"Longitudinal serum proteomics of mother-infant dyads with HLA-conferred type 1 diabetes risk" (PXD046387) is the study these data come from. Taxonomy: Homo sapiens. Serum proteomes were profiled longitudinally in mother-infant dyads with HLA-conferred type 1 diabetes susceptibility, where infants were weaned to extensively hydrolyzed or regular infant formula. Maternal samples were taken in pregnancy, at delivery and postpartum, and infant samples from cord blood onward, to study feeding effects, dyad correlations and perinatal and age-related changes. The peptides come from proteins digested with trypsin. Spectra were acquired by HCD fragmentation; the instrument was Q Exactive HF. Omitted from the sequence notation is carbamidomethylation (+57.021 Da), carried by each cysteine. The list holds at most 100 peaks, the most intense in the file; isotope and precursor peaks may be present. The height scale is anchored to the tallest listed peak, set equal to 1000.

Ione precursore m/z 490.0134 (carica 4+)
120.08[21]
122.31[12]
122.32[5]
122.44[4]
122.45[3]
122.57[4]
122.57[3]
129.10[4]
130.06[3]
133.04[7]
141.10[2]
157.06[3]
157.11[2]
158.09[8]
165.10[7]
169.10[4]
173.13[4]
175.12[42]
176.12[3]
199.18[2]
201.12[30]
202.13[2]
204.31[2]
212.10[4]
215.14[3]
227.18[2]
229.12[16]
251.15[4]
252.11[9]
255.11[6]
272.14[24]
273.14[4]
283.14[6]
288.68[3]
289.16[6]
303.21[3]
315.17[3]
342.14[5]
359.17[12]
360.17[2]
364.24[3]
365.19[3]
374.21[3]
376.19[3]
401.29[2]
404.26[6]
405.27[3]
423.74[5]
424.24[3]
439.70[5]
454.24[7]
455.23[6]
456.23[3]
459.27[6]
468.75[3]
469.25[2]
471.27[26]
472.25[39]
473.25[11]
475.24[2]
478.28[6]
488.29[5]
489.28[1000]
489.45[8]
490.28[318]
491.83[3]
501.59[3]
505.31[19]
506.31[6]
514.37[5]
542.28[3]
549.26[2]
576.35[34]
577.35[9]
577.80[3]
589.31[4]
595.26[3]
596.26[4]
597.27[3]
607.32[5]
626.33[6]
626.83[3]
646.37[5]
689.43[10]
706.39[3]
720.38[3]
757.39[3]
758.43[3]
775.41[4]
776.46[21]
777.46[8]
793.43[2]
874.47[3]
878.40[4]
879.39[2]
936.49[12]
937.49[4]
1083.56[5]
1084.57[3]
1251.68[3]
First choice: VELLHNPAFCSLATTKR
How sure: confident
Modified residues: only the fixed ones
Molecular formula: C86H141N25O25S
Calculated mass: 1956.0251 Da
Cleavages seen: 13 of 16
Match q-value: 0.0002
From protein: Complement C3 (C3, P01024)
Protein positions: 864-880
Organism: Homo sapiens
Observed mass: 1956.024 Da
Marked peaks: 175.12 y1 | 303.21 y2 | 404.26 y3 | 505.31 y4 | 576.35 y5 | 288.68 y5++ | 689.43 y6 | 776.46 y7 | 936.49 y8 | 468.75 y8++ | 1083.56 y9 | 542.28 y9++ | 577.80 y10++ | 626.33 y11++ | 501.59 y13+++ | 229.12 b2 | 706.39 b6 | 874.47 b8 | 157.11 y1-H2O | 158.09 y1-NH3 | 201.12 a2 | 141.10 internal PA-CO | 169.10 internal PA | 199.18 internal LL-CO | 212.10 internal NP | 227.18 internal LL | 251.15 internal LH | 252.11 internal HN | 283.14 internal NPA | 364.24 internal LLH | 365.19 internal LHN | 478.28 internal LLHN | 120.08 imm F | 133.04 imm C(cam) | 176.12 y1 iso1 | 202.13 a2 iso1 | 405.27 y3 iso1 | 506.31 y4 iso1 | 577.35 y5 iso1 | 626.83 y11++ iso1 | 777.46 y7 iso1 | 1084.57 y9 iso1